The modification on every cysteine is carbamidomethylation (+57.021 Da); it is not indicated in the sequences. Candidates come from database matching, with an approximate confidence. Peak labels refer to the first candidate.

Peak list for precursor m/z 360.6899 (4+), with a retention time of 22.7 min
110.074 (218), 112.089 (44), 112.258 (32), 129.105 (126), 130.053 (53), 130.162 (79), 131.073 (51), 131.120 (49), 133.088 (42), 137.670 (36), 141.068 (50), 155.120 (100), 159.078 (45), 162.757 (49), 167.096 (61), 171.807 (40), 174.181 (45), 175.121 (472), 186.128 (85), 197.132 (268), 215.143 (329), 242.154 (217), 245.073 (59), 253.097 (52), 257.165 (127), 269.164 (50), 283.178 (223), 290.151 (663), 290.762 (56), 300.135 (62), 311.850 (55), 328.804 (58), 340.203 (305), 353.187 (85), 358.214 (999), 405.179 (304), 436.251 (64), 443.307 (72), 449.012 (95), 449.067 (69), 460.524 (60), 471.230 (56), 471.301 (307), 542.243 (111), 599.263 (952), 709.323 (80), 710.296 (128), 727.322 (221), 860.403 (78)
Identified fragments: 110.074 = immonium H | 112.089 = immonium R-NH3 | 141.068 = int. GT-H2O | 159.078 = int. GT | 175.121 = y(1) | 186.128 = b(2) | 242.154 = int. LQ | 253.097 = int. HN(+0.98) | 269.164 = b(3)-H2O | 290.151 = y(2) | 300.135 = y(5)²⁺ | 340.203 = b(4)-H2O | 358.214 = b(4) | 405.179 = y(3) | 443.307 = a(5) | 471.301 = b(5) | 542.243 = y(4) | 599.263 = y(5) | 710.296 = y(6)-NH3 | 727.322 = y(6)
Possible peptides:
- KGTAIELQGHN(+0.98)DR (prob. 99%)
Molecular formula: C59H98N20O22 | Error: +9.7 ppm | Organism: Homo sapiens | Observed mass: 1438.730 Da | Order not fixed by the main ion series: K1-G2, T3-A4, E6-L7

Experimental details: Sample species: Homo sapiens. enzyme=trypsin. Method used for fragmentation: HCD.